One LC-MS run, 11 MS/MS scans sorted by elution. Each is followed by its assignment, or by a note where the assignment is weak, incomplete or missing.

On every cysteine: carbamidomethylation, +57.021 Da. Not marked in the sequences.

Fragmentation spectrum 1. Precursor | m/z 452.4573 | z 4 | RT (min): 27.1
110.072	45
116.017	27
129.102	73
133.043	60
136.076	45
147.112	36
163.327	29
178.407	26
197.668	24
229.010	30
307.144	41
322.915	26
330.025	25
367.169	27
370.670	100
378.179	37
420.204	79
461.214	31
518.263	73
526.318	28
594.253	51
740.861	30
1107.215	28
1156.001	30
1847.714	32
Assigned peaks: 147.112 y1 +K, 307.144 y2 +C, 378.179 y3 +A, 594.253 y5 +DT, 370.670 b8++, 420.204 b9++ +V, 129.102 y1-H2O, 461.214 y4-H2O, 518.263 b11-H2O++, 110.072 Imm-H, 133.043 Imm-C(cam)
Matches: {"KGSGGSEHVLTCDTACK": "90%"}
Error: -2.0 ppm; Bonds covered: 6 of 16; Species: Mus musculus; Precursor neutral mass: 1805.800 Da

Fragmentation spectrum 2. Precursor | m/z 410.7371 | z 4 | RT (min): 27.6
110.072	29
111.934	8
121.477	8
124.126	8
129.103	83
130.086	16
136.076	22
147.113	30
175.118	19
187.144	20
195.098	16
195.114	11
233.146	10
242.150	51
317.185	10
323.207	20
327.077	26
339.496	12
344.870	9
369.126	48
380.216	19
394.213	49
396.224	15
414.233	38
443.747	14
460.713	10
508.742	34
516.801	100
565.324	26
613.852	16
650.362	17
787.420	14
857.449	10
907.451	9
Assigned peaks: 147.113 y1 +K, 516.801 y9++, 344.870 y9+++, 565.324 y10++ +P, 613.852 y11++ +P, 317.185 b3 +STK, 414.233 b4 +P, 129.103 y1-H2O, 130.086 y1-NH3, 396.224 b4-H2O, 323.207 int(KPP), 650.362 int(PLRPGE), 110.072 Imm-H
Matches: {"STKPPPPLRPGEHVK": "90%"}
Error: -0.8 ppm; Bonds covered: 5 of 14; Species: Mus musculus; Precursor neutral mass: 1638.919 Da

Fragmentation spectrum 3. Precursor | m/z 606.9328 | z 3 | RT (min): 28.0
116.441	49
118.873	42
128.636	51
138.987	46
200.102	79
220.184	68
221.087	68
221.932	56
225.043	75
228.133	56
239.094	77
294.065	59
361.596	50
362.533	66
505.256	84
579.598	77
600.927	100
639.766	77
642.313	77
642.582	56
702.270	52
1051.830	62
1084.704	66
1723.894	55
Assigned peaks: 505.256 y4, 642.313 y5 +H, 639.766 y11++, 200.102 b2 +QA, 600.927 prec-H2O+++
Matches: {"QAVQNGDM(ox)ETSHGICR": "90%"}
Error: -1.0 ppm; Bonds covered: 4 of 15; Species: Mus musculus; Precursor neutral mass: 1817.777 Da

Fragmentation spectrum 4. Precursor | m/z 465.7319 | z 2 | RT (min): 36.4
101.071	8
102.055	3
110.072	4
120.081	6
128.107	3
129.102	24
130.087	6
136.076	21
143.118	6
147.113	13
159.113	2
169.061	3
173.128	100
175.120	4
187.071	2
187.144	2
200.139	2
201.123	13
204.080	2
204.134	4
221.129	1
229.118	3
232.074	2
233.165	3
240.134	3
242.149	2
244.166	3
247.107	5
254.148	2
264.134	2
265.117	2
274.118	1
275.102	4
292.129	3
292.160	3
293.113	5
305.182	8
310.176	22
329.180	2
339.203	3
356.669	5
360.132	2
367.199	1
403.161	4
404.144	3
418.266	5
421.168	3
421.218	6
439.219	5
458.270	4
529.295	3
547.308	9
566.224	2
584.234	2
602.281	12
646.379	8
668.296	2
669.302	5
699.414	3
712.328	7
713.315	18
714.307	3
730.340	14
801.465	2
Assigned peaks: 147.113 y1 +K, 310.176 y2 +Y, 439.219 y3 +E, 602.281 y4 +Y, 730.340 y5 +Q, 201.123 b2 +SL, 329.180 b3 +Q, 129.102 y1-H2O, 130.087 y1-NH3, 712.328 y5-H2O, 713.315 y5-NH3, 356.669 y5-H2O++, 173.128 a2, 242.149 int(LQ), 264.134 int(QY-CO), 265.117 int(YE-CO), 275.102 int(YE-H2O), 292.129 int(QY), 293.113 int(YE), 584.234 int(QYEY), 101.071 Imm-Q, 102.055 Imm-E, 136.076 Imm-Y
Matches: {"SLQYEYK": "99%"}
Error: -0.2 ppm; Bonds covered: 5 of 6; Species: Mus musculus; Precursor neutral mass: 929.449 Da

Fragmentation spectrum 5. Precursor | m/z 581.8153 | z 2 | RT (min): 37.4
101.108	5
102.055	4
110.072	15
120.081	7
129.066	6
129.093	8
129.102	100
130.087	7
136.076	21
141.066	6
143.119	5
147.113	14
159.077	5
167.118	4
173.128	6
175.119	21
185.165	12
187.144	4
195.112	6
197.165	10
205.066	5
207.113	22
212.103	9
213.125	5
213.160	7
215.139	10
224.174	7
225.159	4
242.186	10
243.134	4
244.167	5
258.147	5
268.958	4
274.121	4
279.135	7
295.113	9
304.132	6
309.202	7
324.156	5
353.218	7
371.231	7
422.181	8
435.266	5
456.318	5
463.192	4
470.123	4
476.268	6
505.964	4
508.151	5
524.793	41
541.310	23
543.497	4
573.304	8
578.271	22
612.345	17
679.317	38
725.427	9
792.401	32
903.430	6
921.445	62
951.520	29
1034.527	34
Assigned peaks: 175.119 y1 +R, 422.181 y3 +SC, 578.271 y5 +GV, 679.317 y6 +T, 792.401 y7 +I, 921.445 y8 +E, 1034.527 y9 +L, 242.186 b2 +KL, 371.231 b3 +E, 903.430 y8-H2O, 224.174 b2-H2O, 225.159 b2-NH3, 353.218 b3-H2O, 101.108 a1, 573.304 prec-NH3++, 258.147 int(TGV), 102.055 Imm-E
Matches: {"KLEITGVSCR": "99%"}
Error: -1.3 ppm; Bonds covered: 7 of 9; Species: Mus musculus; Precursor neutral mass: 1161.616 Da

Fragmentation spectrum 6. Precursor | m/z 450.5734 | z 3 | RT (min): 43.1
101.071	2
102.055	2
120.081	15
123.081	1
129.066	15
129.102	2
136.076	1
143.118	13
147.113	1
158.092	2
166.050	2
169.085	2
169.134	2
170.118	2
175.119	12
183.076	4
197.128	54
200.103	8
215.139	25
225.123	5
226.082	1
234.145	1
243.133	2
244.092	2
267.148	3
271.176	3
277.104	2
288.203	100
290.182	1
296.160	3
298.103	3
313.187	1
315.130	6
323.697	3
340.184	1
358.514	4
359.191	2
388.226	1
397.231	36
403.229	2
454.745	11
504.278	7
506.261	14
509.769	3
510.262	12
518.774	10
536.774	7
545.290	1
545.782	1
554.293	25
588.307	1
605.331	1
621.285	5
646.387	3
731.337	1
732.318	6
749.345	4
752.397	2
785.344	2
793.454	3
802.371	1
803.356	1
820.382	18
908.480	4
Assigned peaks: 175.119 y1 +R, 288.203 y2 +L, 504.278 y4 +ES, 158.092 y1-NH3, 271.176 y2-NH3, 101.071 a1, 102.055 Imm-E, 136.076 Imm-Y
Matches: {"QEVVLNYESLR": "50%", "anything else": "50%"}
Precursor neutral mass: 1348.698 Da

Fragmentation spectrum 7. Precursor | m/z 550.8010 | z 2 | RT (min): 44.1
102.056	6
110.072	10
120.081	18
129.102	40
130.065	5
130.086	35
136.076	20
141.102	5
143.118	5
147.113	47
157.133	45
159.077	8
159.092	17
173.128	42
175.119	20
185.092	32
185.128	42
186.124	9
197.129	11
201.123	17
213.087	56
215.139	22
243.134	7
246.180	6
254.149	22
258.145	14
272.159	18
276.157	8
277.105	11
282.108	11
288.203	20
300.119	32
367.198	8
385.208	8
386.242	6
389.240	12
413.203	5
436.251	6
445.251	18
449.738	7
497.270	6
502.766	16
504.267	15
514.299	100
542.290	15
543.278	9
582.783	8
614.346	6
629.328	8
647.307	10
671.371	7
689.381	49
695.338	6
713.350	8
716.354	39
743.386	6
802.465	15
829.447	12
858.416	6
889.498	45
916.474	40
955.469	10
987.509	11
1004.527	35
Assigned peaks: 175.119 y1 +R, 288.203 y2 +L, 514.299 y4 +PE, 629.328 y5 +D, 716.354 y6 +S, 829.447 y7 +L, 916.474 y8 +S, 987.509 y9 +A, 185.128 b2 +LA, 272.159 b3 +S, 497.270 y4-NH3, 449.738 y8-H2O++, 254.149 b3-H2O, 157.133 a2, 542.290 prec-NH3++, 282.108 int(SDP-H2O), 300.119 int(SDP), 413.203 int(LSDP), 102.056 Imm-E
Matches: {"LASLSDPELR": "99%"}
Error: +0.1 ppm; Bonds covered: 8 of 9; Species: Mus musculus; Precursor neutral mass: 1099.587 Da

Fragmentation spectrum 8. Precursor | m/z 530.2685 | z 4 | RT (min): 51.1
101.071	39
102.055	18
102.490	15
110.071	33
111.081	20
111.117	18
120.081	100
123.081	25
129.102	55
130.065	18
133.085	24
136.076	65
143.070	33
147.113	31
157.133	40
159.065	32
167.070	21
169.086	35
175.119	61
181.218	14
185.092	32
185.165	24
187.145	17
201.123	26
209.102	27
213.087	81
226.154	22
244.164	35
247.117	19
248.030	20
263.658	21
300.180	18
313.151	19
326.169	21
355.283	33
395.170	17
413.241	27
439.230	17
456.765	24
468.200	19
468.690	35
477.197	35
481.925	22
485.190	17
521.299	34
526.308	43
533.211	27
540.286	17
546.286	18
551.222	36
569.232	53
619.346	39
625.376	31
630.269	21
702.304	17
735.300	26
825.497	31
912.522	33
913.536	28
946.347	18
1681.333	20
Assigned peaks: 175.119 y1 +R, 526.308 y4 +HLT, 263.658 y4++, 625.376 y5 +V, 825.497 y7 +SL, 912.522 y8 +S, 456.765 y8++, 619.346 y11++ +PDL, 546.286 y15+++, 209.102 b2 +AH, 395.170 b4 +DA, 569.232 b6 +SS, 551.222 b6-H2O, 735.300 b8-H2O, 313.151 int(PSQ), 326.169 int(PDL), 101.071 Imm-Q, 110.071 Imm-H
Matches: {"AHDASSPSQPDLSSLVHLTR": "99%"}
Error: -2.5 ppm; Bonds covered: 10 of 19; Species: Mus musculus; Precursor neutral mass: 2117.045 Da

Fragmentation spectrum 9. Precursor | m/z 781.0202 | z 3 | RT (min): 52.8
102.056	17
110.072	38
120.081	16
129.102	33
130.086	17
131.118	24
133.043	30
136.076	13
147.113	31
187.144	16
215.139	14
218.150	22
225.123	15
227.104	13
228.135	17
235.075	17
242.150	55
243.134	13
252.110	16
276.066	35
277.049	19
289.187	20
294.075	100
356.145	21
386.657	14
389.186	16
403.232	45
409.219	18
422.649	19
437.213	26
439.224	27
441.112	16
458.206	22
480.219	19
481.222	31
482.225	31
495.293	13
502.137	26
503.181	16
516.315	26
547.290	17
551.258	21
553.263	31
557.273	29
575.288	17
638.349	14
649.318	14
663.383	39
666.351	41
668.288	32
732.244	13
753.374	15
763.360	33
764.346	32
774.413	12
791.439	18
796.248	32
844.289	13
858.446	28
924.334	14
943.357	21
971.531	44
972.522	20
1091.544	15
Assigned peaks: 294.075 y2 +CD, 441.112 y3 +M(ox), 796.248 y6 +PEE, 242.150 b2 +LQ, 389.186 b3 +M(ox), 575.288 b5 +SV, 276.066 y2-H2O, 225.123 b2-NH3, 458.206 b4-H2O, 557.273 b5-H2O, 547.290 a5, 356.145 int(PEE), 495.293 int(PGILN), 503.181 int(PEEM(ox)), 102.056 Imm-E, 110.072 Imm-H, 133.043 Imm-C(cam)
Matches: {"LQM(ox)SVPGILNPHEIPEEM(ox)CD": "90%"}
Error: -2.1 ppm; Bonds covered: 6 of 19; Species: Mus musculus; Precursor neutral mass: 2340.039 Da

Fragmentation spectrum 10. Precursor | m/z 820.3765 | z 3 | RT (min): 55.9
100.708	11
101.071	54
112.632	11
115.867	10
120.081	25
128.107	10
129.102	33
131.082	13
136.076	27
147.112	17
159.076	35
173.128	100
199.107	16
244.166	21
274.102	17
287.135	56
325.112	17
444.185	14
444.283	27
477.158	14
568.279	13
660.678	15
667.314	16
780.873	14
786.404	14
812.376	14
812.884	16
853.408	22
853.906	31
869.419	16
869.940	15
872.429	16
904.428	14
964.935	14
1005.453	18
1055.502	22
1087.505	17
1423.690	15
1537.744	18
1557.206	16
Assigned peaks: 147.112 y1 +K, 444.283 y4 +PSL, 812.376 y14++, 904.428 y16++ +AI, 1005.453 y18++ +SD, 159.076 b2 +TG, 287.135 b3 +Q, 129.102 y1-H2O, 131.082 a2, 274.102 int(SDA), 101.071 Imm-Q, 120.081 Imm-F, 136.076 Imm-Y, 812.884 y14++ isotope
Matches: {"TGQYSDAINSFEHIM(ox)SM(ox)APSLK": "90%"}
Error: -2.8 ppm; Bonds covered: 7 of 21; Species: Mus musculus; Precursor neutral mass: 2458.108 Da

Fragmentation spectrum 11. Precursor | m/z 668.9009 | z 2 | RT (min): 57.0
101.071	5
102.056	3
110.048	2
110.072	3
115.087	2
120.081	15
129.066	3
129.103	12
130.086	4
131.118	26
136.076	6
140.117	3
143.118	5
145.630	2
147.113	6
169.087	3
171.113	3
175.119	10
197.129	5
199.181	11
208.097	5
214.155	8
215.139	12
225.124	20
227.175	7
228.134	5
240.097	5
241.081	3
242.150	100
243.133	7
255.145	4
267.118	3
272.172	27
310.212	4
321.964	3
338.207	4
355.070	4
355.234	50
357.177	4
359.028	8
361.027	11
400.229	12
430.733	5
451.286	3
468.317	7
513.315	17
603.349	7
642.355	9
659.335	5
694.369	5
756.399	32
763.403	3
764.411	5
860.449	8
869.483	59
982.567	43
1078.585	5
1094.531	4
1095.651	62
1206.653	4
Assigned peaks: 175.119 y1 +R, 272.172 y2 +P, 400.229 y3 +Q, 513.315 y4 +I, 642.355 y5 +E, 756.399 y6 +N, 869.483 y7 +L, 982.567 y8 +I, 1095.651 y9 +L, 242.150 b2 +LQ, 355.234 b3 +L, 468.317 b4 +I, 255.145 y2-NH3, 603.349 y10-H2O++, 225.124 b2-NH3, 338.207 b3-NH3, 451.286 b4-NH3, 214.155 a2, 199.181 int(LI-CO), 215.139 int(EI-CO), 227.175 int(LI), 228.134 int(LN), 243.133 int(EI), 357.177 int(LNE), 101.071 Imm-Q, 102.056 Imm-E
Matches: {"LQLILNEIQPR": "99%"}
Error: -0.1 ppm; Bonds covered: 9 of 10; Species: Mus musculus; Precursor neutral mass: 1335.787 Da

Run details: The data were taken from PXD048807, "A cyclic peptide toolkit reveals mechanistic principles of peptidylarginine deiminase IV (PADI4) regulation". The sample material stems from Mus musculus. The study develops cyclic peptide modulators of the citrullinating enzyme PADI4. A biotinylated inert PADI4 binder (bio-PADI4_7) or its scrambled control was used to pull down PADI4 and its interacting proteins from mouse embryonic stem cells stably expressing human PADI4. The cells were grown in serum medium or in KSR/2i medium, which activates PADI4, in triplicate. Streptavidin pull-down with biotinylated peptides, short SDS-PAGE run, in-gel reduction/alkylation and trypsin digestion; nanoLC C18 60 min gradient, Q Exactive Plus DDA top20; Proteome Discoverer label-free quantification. The sample: strain: E14 mouse embryonic stem cells; material: cell lysate; genotype: stable expression of human PADI4; extract: cyclic peptide pull-down. enzyme=trypsin. The fragmentation method was HCD.